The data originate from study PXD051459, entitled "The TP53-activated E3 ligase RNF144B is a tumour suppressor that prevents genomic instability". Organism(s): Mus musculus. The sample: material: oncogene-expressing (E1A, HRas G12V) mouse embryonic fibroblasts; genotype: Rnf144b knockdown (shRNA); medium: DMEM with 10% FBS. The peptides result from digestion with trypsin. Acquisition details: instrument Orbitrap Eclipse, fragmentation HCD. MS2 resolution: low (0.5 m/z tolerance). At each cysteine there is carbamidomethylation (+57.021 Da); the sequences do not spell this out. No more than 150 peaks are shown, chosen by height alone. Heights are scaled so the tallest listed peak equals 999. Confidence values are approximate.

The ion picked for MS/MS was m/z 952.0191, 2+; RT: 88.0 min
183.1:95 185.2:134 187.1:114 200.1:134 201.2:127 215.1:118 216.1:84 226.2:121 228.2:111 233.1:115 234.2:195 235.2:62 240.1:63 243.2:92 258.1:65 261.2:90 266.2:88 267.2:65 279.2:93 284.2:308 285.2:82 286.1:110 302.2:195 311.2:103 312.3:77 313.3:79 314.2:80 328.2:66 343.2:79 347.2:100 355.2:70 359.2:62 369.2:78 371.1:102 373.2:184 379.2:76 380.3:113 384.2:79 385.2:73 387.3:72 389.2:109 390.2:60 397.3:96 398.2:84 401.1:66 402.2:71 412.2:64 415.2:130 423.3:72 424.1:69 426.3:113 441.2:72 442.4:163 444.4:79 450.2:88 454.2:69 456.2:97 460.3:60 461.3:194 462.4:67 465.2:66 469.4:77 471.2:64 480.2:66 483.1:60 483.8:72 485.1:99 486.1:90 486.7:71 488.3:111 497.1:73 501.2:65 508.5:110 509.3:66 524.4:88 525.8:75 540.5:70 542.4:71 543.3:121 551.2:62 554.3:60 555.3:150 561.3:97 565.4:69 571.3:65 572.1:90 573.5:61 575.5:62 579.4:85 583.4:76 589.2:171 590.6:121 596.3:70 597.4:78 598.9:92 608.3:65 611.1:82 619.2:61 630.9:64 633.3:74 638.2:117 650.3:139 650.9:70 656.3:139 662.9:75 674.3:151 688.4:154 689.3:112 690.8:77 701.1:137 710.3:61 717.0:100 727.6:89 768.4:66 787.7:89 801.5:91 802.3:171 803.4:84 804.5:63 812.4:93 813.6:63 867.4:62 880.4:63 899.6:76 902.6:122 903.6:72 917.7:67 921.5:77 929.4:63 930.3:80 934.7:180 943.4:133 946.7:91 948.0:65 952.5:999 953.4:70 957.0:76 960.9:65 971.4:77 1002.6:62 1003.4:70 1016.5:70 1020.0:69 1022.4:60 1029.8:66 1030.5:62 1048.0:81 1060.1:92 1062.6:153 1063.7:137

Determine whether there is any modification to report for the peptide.
No reportable modification.

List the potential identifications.
ISTLAQLNCTLVQNLSK
Estimated probability: 99%

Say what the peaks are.
b(2)-H2O = 183.1; y(2) = 234.2; b(3)-H2O = 284.2; b(3) = 302.2; y(3) = 347.2; a(4) = 387.3; b(4)-H2O = 397.3; b(4) = 415.2; y(4) = 461.3; y(4) isotope = 462.4; b(6)-H2O = 596.3; b(6)-NH3 = 597.4; y(6) = 688.4; y(7) = 801.5; y(8) = 902.6; y(8) isotope = 903.6; p-H2O 2+ = 943.4; y(9) = 1062.6

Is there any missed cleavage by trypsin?
No site was missed.

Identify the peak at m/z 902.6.
Peak m/z 902.6 -> y(8): the last 8 residues (TLVQNLSK), charge 1+.

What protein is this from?
G2/mitotic-specific cyclin-B1 (Ccnb1, P24860), residues 409 to 425.